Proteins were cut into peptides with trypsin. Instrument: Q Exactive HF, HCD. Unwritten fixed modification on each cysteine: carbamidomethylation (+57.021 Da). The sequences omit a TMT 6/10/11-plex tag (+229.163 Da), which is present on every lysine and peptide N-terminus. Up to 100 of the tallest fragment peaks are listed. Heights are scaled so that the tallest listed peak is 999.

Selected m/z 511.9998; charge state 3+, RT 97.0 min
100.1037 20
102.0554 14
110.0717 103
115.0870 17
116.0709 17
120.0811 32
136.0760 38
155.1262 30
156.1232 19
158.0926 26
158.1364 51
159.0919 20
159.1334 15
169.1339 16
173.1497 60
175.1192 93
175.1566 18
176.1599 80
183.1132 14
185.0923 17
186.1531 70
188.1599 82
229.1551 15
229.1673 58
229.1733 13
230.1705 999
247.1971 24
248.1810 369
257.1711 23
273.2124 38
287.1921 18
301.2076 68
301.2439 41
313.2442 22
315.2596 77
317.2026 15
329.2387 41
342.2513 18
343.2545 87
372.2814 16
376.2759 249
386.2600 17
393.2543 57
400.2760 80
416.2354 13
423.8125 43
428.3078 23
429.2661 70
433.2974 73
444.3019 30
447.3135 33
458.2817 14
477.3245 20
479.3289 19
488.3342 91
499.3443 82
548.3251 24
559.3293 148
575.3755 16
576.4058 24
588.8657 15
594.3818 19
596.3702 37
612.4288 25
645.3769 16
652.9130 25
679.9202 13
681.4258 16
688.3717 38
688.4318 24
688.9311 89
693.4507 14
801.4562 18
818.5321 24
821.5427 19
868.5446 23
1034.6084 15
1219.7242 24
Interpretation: LTDELKK (very strong)
Modified residues: only the fixed ones; Calculated monoisotopic mass: 1532.9746 Da; Explained intensity: 42%; Bond coverage: 6 of 6; Residues whose order the peaks leave open: none
Fragment annotation: 376.2759 y1+ | 423.8125 y3++ | 488.3342 y4++ | 596.3702 y6++ | 343.2545 b1+ | 444.3019 b2+ | 559.3293 b3+ | 688.3717 b4+ | 801.4562 b5+ | 479.3289 y4-H2O++ | 315.2596 a1+ | 102.0554 E immonium | 230.1705 tag ion